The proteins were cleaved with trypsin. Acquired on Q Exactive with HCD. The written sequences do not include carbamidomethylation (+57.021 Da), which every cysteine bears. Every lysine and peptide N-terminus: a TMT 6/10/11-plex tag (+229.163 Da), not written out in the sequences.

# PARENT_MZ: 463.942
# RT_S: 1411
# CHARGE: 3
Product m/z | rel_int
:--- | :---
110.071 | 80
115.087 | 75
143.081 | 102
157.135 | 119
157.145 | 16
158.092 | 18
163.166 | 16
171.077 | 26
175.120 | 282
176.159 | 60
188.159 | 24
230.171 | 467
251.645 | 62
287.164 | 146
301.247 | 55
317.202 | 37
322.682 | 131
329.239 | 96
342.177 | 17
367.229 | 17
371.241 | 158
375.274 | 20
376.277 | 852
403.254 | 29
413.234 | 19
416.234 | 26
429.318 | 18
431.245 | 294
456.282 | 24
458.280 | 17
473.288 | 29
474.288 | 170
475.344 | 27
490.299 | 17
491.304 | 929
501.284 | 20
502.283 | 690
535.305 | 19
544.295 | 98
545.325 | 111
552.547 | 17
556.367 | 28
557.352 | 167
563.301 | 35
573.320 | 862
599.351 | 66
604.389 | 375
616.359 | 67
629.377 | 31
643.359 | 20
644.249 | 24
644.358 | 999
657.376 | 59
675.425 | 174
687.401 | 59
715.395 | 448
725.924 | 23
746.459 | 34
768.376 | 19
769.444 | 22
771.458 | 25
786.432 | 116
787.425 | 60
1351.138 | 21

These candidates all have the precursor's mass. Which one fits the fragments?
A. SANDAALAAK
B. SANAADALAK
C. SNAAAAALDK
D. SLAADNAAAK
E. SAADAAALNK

C
Matched b and y ions: 3 for A, 6 for B, 12 for C, 3 for D and 3 for E.

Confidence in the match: 99%
Peak assignments:
| m/z | ion |
|---|---|
| 115.087 | int AA-CO |
| 143.081 | int AA |
| 230.171 | whole tag |
| 317.202 | b1 |
| 376.277 | y1 |
| 403.254 | a2 |
| 413.234 | b2-H2O |
| 431.245 | b2 |
| 474.288 | a3 |
| 491.304 | y2 |
| 502.283 | b3 |
| 545.325 | a4 |
| 573.320 | b4 |
| 604.389 | y3 |
| 616.359 | a5 |
| 644.358 | b5 |
| 675.425 | y4 |
| 687.401 | a6 |
| 715.395 | b6 |
| 746.459 | y5 |
| 786.432 | b7 |